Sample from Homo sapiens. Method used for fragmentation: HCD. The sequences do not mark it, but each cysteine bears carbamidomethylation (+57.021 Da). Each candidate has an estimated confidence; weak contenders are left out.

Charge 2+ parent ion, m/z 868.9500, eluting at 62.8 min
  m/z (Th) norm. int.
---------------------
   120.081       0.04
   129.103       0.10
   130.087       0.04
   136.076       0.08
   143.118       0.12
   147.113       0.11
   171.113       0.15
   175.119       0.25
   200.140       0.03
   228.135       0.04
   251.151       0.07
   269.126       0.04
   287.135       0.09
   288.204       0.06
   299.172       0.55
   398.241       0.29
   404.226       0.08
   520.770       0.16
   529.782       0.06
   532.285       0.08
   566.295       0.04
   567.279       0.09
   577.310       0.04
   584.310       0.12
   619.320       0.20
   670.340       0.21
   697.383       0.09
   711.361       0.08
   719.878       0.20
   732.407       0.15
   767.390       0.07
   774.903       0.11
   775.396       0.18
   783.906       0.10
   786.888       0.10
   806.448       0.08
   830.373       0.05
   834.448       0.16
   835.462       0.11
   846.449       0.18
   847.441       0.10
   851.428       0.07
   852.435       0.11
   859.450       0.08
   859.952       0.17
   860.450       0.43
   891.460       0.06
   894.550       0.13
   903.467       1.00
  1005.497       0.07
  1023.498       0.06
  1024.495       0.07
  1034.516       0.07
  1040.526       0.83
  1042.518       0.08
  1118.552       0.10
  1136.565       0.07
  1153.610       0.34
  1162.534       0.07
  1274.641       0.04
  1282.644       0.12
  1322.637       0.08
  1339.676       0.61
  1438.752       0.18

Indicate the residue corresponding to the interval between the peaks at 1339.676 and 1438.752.
Observed difference: 99.076. Matching residue: valine (V). Residue mass: 99.068.

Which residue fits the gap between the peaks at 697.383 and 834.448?
Peak-to-peak difference 137.065; matches histidine (H), residue mass 137.059.

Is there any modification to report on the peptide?
No, none.

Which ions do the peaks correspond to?
903.467 is y8+, 1040.526 is y9+, 1339.676 is y12+, 299.172 is b3+, 860.450 is precursor-NH3++, 1153.610 is y10+, 398.241 is b4+, 175.119 is y1+, 670.340 is y12++, 719.878 is y13++, 619.320 is y5+, 846.449 is y7+, 775.396 is y14-NH3++, 1438.752 is y13+, 859.952 is precursor-H2O++, 834.448 is b8+, 520.770 is y9++, 171.113 is b2+, 732.407 is y6+, 584.310 is b6+, 143.118 is a2+, 1282.644 is y11+, 774.903 is y14-H2O++, 783.906 is y14++, 567.279 is b6-NH3+, 697.383 is b7+, 711.361 is y13-NH3++, 532.285 is y4+, 1322.637 is y12-NH3+, 404.226 is y3+, 251.151 is internal LH, 1024.495 is y9-NH3+ M+1, 891.460 is b9+, 1023.498 is y9-NH3+, 566.295 is b6-H2O+, 228.135 is internal QV, 577.310 is y10++, 200.140 is internal QV-CO

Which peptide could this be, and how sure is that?
GLQVGELHGNLSQTQR, strong

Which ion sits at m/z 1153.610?
Peak m/z 1153.610 -> y10+: the last 10 residues (LHGNLSQTQR), charge 1+.

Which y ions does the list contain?
y1, y3, y4, y5, y6, y7, y8, y9, y10, y11, y12, y13 and y14.

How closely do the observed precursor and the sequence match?
Using the theoretical m/z of 868.9555, one obtains an error of -6.4 ppm.